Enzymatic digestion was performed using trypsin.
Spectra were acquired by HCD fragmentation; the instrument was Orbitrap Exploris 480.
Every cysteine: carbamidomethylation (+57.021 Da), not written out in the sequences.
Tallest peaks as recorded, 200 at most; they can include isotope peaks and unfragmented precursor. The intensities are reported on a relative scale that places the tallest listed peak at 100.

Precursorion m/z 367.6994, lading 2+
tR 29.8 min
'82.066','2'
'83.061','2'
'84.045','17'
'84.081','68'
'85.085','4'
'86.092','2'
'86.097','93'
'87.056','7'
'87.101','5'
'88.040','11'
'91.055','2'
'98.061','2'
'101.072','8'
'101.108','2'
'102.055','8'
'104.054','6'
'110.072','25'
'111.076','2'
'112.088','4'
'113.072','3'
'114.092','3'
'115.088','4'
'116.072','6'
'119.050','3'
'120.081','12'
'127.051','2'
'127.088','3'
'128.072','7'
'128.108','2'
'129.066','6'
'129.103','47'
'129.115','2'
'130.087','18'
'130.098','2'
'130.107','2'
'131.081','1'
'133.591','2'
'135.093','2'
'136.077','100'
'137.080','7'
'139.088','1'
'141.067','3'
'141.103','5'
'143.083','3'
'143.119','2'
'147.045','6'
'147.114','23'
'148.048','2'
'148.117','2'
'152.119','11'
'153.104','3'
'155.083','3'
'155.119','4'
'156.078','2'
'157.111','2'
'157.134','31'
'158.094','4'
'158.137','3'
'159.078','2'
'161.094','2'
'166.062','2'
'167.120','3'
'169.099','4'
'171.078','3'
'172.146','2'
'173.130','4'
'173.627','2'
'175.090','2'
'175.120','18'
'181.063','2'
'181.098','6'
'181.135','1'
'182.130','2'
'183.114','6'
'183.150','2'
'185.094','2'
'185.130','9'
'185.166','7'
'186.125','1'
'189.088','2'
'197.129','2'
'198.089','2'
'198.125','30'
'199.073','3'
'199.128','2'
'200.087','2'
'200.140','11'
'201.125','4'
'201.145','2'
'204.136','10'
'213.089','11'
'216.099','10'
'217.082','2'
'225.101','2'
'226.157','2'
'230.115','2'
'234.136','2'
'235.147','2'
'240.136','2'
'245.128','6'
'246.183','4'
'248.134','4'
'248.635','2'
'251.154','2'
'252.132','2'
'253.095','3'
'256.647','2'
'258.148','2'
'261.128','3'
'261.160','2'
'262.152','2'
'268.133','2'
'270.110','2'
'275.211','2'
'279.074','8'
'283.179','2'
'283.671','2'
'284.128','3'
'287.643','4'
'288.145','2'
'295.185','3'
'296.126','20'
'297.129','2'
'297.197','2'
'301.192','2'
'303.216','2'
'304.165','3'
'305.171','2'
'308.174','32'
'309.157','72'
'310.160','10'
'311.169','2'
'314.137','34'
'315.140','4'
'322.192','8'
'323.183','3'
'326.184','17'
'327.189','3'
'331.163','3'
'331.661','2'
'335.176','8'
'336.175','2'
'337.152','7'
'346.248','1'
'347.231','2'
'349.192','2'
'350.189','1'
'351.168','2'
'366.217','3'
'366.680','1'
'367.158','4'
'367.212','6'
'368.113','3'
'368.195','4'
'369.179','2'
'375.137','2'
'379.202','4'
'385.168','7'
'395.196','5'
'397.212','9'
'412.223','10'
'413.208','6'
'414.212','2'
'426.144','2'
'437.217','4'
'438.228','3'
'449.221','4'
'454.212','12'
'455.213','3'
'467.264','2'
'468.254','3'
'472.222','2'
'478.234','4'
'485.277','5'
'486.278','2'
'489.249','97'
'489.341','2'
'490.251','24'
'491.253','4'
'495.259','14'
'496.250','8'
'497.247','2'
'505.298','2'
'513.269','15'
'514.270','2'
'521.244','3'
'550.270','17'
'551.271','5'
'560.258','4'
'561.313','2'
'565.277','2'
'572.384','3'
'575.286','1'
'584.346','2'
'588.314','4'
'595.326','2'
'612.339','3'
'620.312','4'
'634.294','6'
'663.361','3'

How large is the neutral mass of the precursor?
Taking the proton mass 1.00728 off the m/z and then multiplying by 2 gives 733.384 Da.

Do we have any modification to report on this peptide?
Negative.

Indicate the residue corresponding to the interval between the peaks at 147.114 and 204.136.
gap=57.022; residue=glycine (G); residue mass=57.021

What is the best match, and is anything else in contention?
* ALTNMGK 0.98

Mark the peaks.
84.081,immonium K-NH3
85.085,immonium K-NH3 isotope
86.097,immonium L/I
87.056,immonium N
87.101,immonium L/I isotope
101.108,immonium K
104.054,immonium M
129.103,y1-H2O
130.087,y1-NH3
147.114,y1
148.117,y1 isotope
157.134,a2
158.137,a2 isotope
167.120,b2-H2O
185.130,b2
186.125,y2-H2O
204.136,y2
335.176,y3
449.221,y4
550.270,y5
551.271,y5 isotope
663.361,y6

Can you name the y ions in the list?
y1, y2, y3, y4, y5 and y6.

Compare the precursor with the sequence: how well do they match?
The theoretical m/z is 367.6969, which gives an error of +6.8 ppm.